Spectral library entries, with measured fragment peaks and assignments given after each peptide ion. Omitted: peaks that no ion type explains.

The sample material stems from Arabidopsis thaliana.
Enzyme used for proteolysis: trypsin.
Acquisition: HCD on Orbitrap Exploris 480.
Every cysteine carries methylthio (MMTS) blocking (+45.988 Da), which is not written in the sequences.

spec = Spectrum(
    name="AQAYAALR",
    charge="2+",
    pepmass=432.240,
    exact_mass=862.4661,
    ms2={136.076: (14, "imm(Y)"), 158.093: (6, "y_1-NH3"), 172.109: (6, "a_2"), 175.120: (39, "y_1"), 183.077: (26, "b_2-NH3"), 200.104: (39, "b_2"), 207.114: (6, "internal-AY-CO"), 235.109: (4, "internal-AY"), 271.140: (12, "b_3"), 271.178: (6, "y_2-NH3"), 288.204: (5, "y_2"), 306.145: (5, "internal-AYA"), 342.214: (4, "y_3-NH3"), 359.240: (5, "y_3"), 377.184: (5, "internal-AYAA"), 430.279: (21, "y_4"), 593.343: (39, "y_5"), 647.359: (3, "y_6-NH3"), 664.380: (100, "y_6"), 775.409: (17, "y_7-NH3")}
)
How sure: very high, 99%

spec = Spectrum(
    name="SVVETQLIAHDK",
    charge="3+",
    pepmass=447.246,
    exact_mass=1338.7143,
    ms2={129.103: (28, "y_1-H2O"), 130.087: (5, "y_1-NH3"), 147.113: (8, "y_1"), 159.113: (100, "a_2"), 187.108: (20, "b_2"), 201.124: (34, "internal-VE-CO"), 209.104: (5, "internal-AH"), 212.104: (3, "internal-TQ-H2O"), 229.119: (19, "internal-VE"), 230.114: (11, "internal-TQ"), 253.094: (5, "internal-HD"), 262.141: (7, "y_2"), 322.187: (3, "internal-IAH"), 324.131: (4, "internal-AHD"), 330.167: (2, "internal-VET"), 343.198: (3, "internal-TQL"), 399.200: (13, "y_3"), 404.225: (3, "y_7-NH3++"), 463.260: (4, "y_8++"), 470.237: (22, "y_4"), 518.775: (4, "y_9-H2O++"), 527.781: (3, "y_9++"), 568.306: (2, "y_10-H2O++"), 577.315: (3, "y_10++"), 583.322: (18, "y_5"), 696.406: (21, "y_6"), 807.439: (6, "y_7-NH3"), 824.465: (5, "y_7"), 925.513: (15, "y_8"), 1054.558: (6, "y_9")}
)
How sure: very high, 99%

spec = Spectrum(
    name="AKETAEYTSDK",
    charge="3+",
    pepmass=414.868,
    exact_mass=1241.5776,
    ms2={129.103: (80, "y_1-H2O"), 130.086: (19, "y_1-NH3"), 136.076: (100, "imm(Y)"), 145.098: (16, "internal-TA-CO"), 147.113: (37, "y_1"), 155.082: (8, "internal-TA-H2O"), 173.093: (15, "internal-TA"), 200.140: (11, "b_2"), 206.614: (4, "b_4-H2O++"), 225.614: (8, "y_4++"), 237.126: (9, "internal-YT-CO"), 247.109: (9, "internal-YT-H2O"), 258.146: (5, "internal-KE"), 262.141: (35, "y_2"), 265.120: (7, "internal-YT"), 302.136: (5, "internal-ETA"), 311.173: (9, "b_3-H2O"), 329.184: (11, "b_3"), 349.173: (42, "y_3"), 388.185: (4, "b_7-H2O++"), 412.219: (7, "b_4-H2O"), 430.232: (16, "b_4"), 432.211: (5, "y_4-H2O"), 450.221: (55, "y_4"), 501.268: (16, "b_5"), 595.275: (11, "y_5-H2O"), 612.300: (7, "b_6-H2O"), 613.284: (33, "y_5"), 630.313: (36, "b_6"), 724.317: (12, "y_6-H2O"), 742.330: (5, "y_6")}
)
How sure: very high, 99%

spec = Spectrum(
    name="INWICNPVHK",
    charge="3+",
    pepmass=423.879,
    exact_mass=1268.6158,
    ms2={129.103: (19, "y_1-H2O"), 130.087: (11, "y_1-NH3"), 147.113: (19, "y_1"), 159.092: (85, "imm(W)"), 200.141: (13, "a_2"), 211.108: (19, "b_2-NH3"), 228.135: (38, "b_2"), 237.136: (10, "internal-VH"), 240.651: (13, "y_4++"), 264.048: (11, "internal-CN"), 266.162: (38, "y_2-H2O"), 272.176: (59, "internal-WI-CO"), 273.135: (87, "internal-NW-CO"), 284.172: (92, "y_2"), 300.171: (10, "internal-WI"), 301.130: (35, "internal-NW"), 334.188: (17, "internal-PVH"), 361.100: (8, "internal-CNP"), 377.132: (5, "internal-ICN"), 383.241: (13, "y_3"), 397.188: (12, "b_3-NH3"), 414.215: (44, "b_3"), 460.169: (6, "internal-CNPV"), 462.284: (7, "y_4-H2O"), 480.294: (88, "y_4"), 513.239: (10, "y_8-NH3++"), 577.311: (11, "y_5-NH3"), 594.337: (20, "y_5"), 726.307: (14, "y_6-NH3"), 743.334: (100, "y_6"), 839.400: (5, "y_7-NH3"), 856.419: (66, "y_7")}
)
How sure: very high, 99%

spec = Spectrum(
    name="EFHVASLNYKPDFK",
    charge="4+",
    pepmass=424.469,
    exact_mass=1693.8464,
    ms2={120.081: (21, "imm(F)"), 129.103: (100, "y_1-H2O"), 130.087: (18, "y_1-NH3"), 136.076: (37, "imm(Y)"), 147.113: (34, "y_1"), 173.129: (22, "internal-SL-CO"), 201.124: (7, "internal-SL"), 213.088: (17, "internal-PD"), 228.135: (6, "internal-LN"), 237.135: (5, "internal-HV"), 250.119: (23, "internal-NY-CO"), 253.635: (4, "y_4++"), 276.171: (8, "y_2-H2O"), 278.114: (8, "internal-NY"), 285.136: (6, "internal-FH"), 292.167: (7, "internal-YK"), 294.182: (91, "y_2"), 317.682: (4, "y_5++"), 327.158: (7, "b_6-H2O++"), 341.183: (7, "internal-KPD"), 360.157: (9, "internal-PDF"), 396.168: (69, "b_3-H2O"), 399.214: (8, "y_6++"), 409.209: (8, "y_3"), 414.178: (11, "b_3"), 447.723: (8, "y_7-NH3++"), 456.235: (19, "y_7++"), 488.252: (6, "y_4-H2O"), 495.236: (53, "b_4-H2O"), 504.247: (4, "internal-YKPD"), 506.262: (72, "y_4"), 556.294: (4, "y_9++"), 566.273: (37, "b_5-H2O"), 634.357: (23, "y_5"), 653.306: (32, "b_6-H2O"), 671.320: (5, "b_6"), 797.421: (13, "y_6"), 894.437: (3, "y_7-NH3"), 911.463: (6, "y_7")}
)
How sure: very high, 99%